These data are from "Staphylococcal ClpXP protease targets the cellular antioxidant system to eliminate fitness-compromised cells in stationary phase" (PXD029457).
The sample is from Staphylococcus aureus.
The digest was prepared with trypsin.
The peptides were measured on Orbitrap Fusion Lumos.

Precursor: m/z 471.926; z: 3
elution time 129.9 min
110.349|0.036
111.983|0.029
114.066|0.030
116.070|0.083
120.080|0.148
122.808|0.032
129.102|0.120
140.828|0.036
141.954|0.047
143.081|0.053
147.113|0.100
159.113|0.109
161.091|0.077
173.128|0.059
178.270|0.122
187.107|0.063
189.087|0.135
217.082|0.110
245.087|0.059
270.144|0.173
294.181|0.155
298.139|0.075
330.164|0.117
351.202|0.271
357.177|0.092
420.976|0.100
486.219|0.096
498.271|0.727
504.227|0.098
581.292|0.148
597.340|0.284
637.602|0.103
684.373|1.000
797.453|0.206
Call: STVSELLSVFGFK, probability 0.99
Modified residues: none
Matched intensity: 80%
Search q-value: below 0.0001
Protein match: Dephospho-CoA kinase (coaE, P63830)
Residues: 16-28
Organism: Staphylococcus aureus
Observed mass: 1412.756 Da
Residues whose order the peaks leave open: S1-T2, V3-E5
Labelled peaks: 147.11 is y1; 294.18 is y2; 351.20 is y3; 498.27 is y4; 597.34 is y5; 684.37 is y6; 797.45 is y7; 189.09 is b2; 504.23 is b5; 129.10 is y1-18; 270.14 is b3-18; 357.18 is b4-18; 486.22 is b5-18; 161.09 is a2; 159.11 is int(VS-28); 187.11 is int(VS); 217.08 is int(SE); 330.16 is int(SEL); 120.08 is Imm-F